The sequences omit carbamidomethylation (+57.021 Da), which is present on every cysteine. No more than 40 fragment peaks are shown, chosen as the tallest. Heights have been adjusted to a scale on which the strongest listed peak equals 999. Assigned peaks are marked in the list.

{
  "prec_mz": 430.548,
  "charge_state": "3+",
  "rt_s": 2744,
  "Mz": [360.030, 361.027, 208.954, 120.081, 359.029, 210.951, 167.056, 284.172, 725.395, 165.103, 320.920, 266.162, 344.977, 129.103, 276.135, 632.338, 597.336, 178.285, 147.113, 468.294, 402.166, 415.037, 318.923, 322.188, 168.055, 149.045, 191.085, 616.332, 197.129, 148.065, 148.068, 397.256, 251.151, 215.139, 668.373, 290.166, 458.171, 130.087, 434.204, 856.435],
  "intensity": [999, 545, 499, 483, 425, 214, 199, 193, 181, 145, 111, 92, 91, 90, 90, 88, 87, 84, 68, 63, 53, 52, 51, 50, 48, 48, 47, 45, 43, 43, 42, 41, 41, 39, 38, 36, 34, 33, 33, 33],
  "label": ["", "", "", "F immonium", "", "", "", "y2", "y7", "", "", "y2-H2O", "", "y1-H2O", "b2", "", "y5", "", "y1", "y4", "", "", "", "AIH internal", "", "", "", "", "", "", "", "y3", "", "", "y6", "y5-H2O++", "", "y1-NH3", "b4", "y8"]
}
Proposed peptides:
  FQASMGAEAIHK, 0.99
Modified residues: none
Calculated monoisotopic mass: 1288.6234 Da
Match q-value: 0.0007
Neutral mass: 1288.622 Da

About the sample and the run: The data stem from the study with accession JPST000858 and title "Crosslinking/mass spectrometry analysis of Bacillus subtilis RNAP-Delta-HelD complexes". Conditions of this sample: organism: Bacillus subtilis; material: purified RNA polymerase complex; genotype: RNAP from helD and rpoE (delta) deletion strain; treatment: delta added; extract: unfractionated digest (10%). Digest: trypsin. Instrument: Orbitrap Fusion Lumos.